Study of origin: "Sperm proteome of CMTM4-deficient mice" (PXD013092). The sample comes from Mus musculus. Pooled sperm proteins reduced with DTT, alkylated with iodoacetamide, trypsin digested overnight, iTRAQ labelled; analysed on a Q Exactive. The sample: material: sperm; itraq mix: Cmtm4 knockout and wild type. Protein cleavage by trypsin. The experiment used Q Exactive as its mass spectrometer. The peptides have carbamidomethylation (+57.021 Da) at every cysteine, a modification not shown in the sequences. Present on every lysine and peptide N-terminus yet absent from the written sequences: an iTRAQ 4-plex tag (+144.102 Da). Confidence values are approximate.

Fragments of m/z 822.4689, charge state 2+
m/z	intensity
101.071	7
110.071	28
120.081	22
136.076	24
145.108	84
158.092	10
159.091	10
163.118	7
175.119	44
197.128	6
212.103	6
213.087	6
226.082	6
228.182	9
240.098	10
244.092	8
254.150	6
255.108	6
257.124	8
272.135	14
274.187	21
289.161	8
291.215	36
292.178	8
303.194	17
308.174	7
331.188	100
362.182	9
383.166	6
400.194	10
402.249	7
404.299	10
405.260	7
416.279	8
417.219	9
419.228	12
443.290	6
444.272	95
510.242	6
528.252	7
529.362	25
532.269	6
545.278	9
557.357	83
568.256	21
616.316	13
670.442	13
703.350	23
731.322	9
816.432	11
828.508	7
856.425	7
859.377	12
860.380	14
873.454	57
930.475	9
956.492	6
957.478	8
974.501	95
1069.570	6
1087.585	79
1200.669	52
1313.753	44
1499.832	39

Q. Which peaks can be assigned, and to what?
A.
m/z 101.071: immonium Q
m/z 145.108: tag ion
m/z 158.092: y(1)-NH3
m/z 159.091: immonium W
m/z 175.119: y(1)
m/z 257.124: internal QQ
m/z 272.135: y(2)-NH3
m/z 289.161: y(2)
m/z 303.194: a(1)
m/z 331.188: b(1)
m/z 400.194: y(3)-NH3
m/z 416.279: a(2)
m/z 417.219: y(3)
m/z 444.272: b(2)
m/z 528.252: y(4)-NH3
m/z 529.362: a(3)
m/z 545.278: y(4)
m/z 557.357: b(3)
m/z 616.316: y(5)
m/z 670.442: b(4)
m/z 703.350: y(6)
m/z 816.432: y(7)
m/z 828.508: b(6)
m/z 856.425: y(8)-NH3
m/z 873.454: y(8)
m/z 956.492: y(9)-H2O
m/z 957.478: y(9)-NH3
m/z 974.501: y(9)
m/z 1069.570: y(10)-H2O
m/z 1087.585: y(10)
m/z 1200.669: y(11)
m/z 1313.753: y(12)

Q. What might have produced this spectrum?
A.
- WLLLTGISAQQNR: near certain, 99%

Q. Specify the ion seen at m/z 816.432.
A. m/z 816.432 is y(7): the last 7 residues (ISAQQNR), charge 1+.

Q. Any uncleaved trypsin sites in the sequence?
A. None.

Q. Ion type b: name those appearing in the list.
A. b1, b2, b3, b4 and b6.